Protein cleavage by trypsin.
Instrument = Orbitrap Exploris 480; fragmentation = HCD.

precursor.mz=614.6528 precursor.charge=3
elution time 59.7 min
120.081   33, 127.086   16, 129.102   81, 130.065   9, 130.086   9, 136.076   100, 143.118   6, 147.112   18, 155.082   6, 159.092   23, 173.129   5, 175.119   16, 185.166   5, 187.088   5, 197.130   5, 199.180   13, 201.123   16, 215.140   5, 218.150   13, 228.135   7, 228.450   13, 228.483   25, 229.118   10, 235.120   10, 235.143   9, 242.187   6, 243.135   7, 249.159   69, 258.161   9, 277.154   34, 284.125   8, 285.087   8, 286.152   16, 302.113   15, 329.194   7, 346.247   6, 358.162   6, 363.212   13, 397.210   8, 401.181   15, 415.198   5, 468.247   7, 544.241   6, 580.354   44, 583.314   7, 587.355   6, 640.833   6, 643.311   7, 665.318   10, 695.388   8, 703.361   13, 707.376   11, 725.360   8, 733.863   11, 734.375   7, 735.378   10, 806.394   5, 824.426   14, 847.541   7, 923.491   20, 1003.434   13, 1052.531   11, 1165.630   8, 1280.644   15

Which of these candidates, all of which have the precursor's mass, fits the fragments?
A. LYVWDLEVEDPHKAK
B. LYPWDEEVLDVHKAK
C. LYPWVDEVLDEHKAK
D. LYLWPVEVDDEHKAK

Option A, LYVWDLEVEDPHKAK. Ion types: b and y; matched: 14 for A, 4 for B, 4 for C and 4 for D.

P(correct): 99%
Marked peaks: 129.10 [y1-H2O]; 130.09 [y1-NH3]; 136.08 [imm(Y)]; 147.11 [y1]; 159.09 [imm(W)]; 201.12 [y2-NH3]; 215.14 [LE-CO internal]; 218.15 [y2]; 229.12 [DL internal]; 235.12 [PH internal]; 243.14 [LE internal]; 249.16 [a2]; 277.15 [b2]; 302.11 [WD internal]; 346.25 [y3]; 358.16 [DLE internal]; 363.21 [PHK internal]; 401.18 [VWD internal]; 415.20 [WDL internal]; 544.24 [WDLE internal]; 580.35 [y5]; 583.31 [y10++]; 640.83 [y11++]; 695.39 [y6]; 725.36 [y12-NH3++]; 733.86 [y12++]; 824.43 [y7]; 923.49 [y8]; 1052.53 [y9]; 1165.63 [y10]; 1280.64 [y11]